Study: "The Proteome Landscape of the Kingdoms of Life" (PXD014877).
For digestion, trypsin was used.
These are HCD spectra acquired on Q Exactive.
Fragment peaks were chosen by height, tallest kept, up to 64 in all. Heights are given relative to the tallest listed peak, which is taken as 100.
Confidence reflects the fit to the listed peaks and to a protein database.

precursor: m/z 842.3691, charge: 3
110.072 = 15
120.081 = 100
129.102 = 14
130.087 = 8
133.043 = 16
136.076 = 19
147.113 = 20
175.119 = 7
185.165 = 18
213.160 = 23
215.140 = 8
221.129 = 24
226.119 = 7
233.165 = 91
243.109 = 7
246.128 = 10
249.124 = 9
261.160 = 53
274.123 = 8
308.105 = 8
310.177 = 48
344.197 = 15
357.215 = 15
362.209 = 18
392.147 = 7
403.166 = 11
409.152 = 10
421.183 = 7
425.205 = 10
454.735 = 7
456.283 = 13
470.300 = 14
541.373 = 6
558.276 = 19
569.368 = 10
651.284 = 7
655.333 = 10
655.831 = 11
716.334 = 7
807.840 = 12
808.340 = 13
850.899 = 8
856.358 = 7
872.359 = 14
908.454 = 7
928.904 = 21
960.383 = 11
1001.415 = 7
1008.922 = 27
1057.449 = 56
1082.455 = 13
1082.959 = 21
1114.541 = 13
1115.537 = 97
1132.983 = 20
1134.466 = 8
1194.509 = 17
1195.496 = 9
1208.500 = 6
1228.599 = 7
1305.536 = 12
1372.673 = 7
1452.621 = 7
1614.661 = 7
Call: FLTFC(+57.02)LEYEQHPDEYQDYK
Certainty: near certain
Modified residues: carbamidomethylation on C5
Elemental formula: C116H157N25O37S
Theoretical neutral mass: 2524.0893 Da
Precursor mass error: -1.5 ppm
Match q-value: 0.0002
Neutral mass: 2524.085 Da
Residues whose order the peaks leave open: F1-L2, Y8-Q10, P12-E14, Y15-Q16
Fragment assignments: 147.113 y1 +K, 310.177 y2 +Y, 425.205 y3 +D, 716.334 y5 +YQ, 1057.449 y8 +PDE, 1194.509 y9 +H, 1614.661 y12 +YEQ, 807.840 y12++, 872.359 y13++ +E, 928.904 y14++ +L, 1008.922 y15++ +C(+57.02), 1082.455 y16++ +F, 1132.983 y17++ +T, 261.160 b2 +FL, 362.209 b3 +T, 129.102 y1-H2O, 130.087 y1-NH3, 1305.536 y10-NH3, 344.197 b3-H2O, 233.165 a2, 215.140 internal LT, 221.129 internal TF-CO, 246.128 internal C(+57.02)L-CO, 249.124 internal TF, 274.123 internal C(+57.02)L, 308.105 internal FC(+57.02), 403.166 internal C(+57.02)LE, 409.152 internal TFC(+57.02), 110.072 immonium H, 120.081 immonium F, 133.043 immonium C(cam), 136.076 immonium Y, 808.340 y12++ M+1, 1082.959 y16++ M+1